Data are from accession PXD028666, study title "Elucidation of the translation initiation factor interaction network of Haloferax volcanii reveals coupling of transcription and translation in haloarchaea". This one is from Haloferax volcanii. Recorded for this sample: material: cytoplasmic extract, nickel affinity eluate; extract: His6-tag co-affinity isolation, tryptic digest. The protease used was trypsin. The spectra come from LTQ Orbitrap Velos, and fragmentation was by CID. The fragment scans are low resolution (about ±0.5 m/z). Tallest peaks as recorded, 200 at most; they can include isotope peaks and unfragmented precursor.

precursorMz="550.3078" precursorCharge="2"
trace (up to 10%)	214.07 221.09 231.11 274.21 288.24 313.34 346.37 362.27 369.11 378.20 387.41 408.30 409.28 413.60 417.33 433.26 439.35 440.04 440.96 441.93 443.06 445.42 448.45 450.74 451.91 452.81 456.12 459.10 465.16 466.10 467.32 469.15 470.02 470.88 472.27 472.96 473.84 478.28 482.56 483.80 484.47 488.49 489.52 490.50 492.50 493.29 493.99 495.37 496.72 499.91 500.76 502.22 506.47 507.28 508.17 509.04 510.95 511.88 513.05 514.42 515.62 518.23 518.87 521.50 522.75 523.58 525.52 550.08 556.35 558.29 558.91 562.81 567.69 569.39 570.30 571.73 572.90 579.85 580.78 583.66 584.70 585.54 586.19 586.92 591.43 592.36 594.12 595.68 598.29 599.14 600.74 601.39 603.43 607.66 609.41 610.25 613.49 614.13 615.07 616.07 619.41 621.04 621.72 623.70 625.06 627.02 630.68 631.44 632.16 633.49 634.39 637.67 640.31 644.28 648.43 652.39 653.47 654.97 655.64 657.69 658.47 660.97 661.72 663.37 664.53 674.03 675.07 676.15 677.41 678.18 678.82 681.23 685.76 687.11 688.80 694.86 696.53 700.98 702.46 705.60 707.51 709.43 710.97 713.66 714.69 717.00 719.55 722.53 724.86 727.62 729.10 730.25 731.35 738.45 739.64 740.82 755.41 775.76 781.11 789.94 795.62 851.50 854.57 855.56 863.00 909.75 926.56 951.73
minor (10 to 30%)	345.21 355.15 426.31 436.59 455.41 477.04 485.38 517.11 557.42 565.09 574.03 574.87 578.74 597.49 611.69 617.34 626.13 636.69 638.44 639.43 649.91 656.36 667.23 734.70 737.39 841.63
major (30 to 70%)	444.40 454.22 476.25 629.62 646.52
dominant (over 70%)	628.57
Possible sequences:
#1 EENVAIVGLR, confident
Modified residues: none
Monoisotopic mass: 1098.6033 Da
Precursor error: -2.1 ppm
Cleavages seen: 6 of 9
Source protein: Arginase (rocF, A0A558GEV3)
Protein's organism: Haloferax volcanii
Precursor neutral mass: 1098.601 Da
Assignments: 288.24 is y2 | 345.21 is y3 or a3 | 355.15 is b3-H2O | 426.31 is y4-H2O | 444.40 is y4 | 445.42 is y4 isotope | 454.22 is b4-H2O | 455.41 is b4-H2O isotope | 472.27 is b4 | 557.42 is y5 | 558.29 is y5 isotope | 628.57 is y6 | 638.44 is b6-H2O | 639.43 is b6-H2O isotope | 656.36 is b6 | 737.39 is b7-H2O | 755.41 is b7 | 841.63 is y8